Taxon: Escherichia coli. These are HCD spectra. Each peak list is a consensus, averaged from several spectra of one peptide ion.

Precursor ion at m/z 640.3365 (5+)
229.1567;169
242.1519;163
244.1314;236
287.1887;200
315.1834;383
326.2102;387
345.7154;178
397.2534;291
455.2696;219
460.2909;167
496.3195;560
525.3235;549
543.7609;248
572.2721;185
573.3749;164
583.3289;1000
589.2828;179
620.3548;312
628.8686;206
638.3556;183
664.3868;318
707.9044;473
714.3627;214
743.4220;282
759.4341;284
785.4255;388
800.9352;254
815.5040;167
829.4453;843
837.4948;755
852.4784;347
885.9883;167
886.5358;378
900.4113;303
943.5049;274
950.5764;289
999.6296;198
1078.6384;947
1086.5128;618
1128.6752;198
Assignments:
- 460.2909: y(4)
- 573.3749: y(5) +L
- 287.1887: y(5)²⁺
- 815.5040: y(7) +EI
- 886.5358: y(8) +A
- 999.6296: y(9) +L
- 1128.6752: y(10) +E
- 628.8686: y(11)²⁺ +Q
- 664.3868: y(12)²⁺ +A
- 707.9044: y(13)²⁺ +S
- 743.4220: y(14)²⁺ +A
- 800.9352: y(15)²⁺ +D
- 829.4453: y(16)²⁺ +G
- 885.9883: y(17)²⁺ +I
- 943.5049: y(18)²⁺ +D
- 1086.5128: b(10)
- 543.7609: b(10)²⁺
- 620.3548: y(11)-NH3²⁺
- 242.1519: internal QI
Peptide call: SVNDVKADEQILDIGDASAQELAEILKNAK (confidence 99%)
Molecular formula: C136H229N37O51; Intensity explained: 41%; Species: Escherichia coli